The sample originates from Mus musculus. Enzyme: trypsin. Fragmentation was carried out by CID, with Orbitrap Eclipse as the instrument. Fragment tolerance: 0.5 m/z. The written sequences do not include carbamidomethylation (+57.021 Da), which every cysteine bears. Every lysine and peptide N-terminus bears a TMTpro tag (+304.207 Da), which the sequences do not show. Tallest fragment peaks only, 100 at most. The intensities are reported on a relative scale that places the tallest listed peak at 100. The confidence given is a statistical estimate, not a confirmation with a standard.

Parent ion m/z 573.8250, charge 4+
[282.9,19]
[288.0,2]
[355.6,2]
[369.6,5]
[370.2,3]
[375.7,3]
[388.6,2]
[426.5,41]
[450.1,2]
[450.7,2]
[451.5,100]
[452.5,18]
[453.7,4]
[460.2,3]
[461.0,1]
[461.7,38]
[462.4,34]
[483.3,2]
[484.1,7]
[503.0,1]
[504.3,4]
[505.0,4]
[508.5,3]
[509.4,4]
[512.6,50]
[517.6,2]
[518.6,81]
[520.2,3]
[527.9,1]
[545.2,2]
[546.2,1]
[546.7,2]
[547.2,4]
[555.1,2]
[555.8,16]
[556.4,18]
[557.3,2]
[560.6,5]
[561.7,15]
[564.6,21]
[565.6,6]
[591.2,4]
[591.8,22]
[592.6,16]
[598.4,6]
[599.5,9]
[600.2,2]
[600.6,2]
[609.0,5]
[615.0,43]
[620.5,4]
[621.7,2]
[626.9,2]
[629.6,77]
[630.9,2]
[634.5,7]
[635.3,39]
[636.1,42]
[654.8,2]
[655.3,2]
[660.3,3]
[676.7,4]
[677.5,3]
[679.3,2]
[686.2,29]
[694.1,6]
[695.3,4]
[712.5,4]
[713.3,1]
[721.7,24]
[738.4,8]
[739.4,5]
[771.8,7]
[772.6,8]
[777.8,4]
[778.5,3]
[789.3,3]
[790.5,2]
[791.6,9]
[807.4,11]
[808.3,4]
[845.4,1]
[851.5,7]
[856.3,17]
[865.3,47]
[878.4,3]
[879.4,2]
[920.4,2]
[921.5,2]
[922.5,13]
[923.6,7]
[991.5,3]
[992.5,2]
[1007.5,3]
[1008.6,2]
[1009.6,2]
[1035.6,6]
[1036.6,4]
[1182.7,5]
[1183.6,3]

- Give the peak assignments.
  {"282.9": "y2++", "426.5": "y5++ or b5++", "451.5": "y1", "452.5": "y1 isotope", "512.6": "y7++", "518.6": "b7++", "555.8": "y8++", "564.6": "y2", "565.6": "y2 isotope", "629.6": "y9++", "635.3": "b9++", "686.2": "y10++", "721.7": "y11++ or b11++", "738.4": "b4", "739.4": "b4 isotope", "791.6": "b13-H2O++", "856.3": "b14-H2O++", "865.3": "b14++", "922.5": "b6", "923.6": "b6 isotope", "1035.6": "b7", "1036.6": "b7 isotope", "1182.7": "b8", "1183.6": "b8 isotope"}

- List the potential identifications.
  TQGFLALFSGDTGEIK 0.99

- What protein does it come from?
  RuvB-like 2 (Ruvbl2, Q9WTM5), residues 254 to 269.

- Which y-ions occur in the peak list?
  y1, y2, y7, y8, y9 and y10.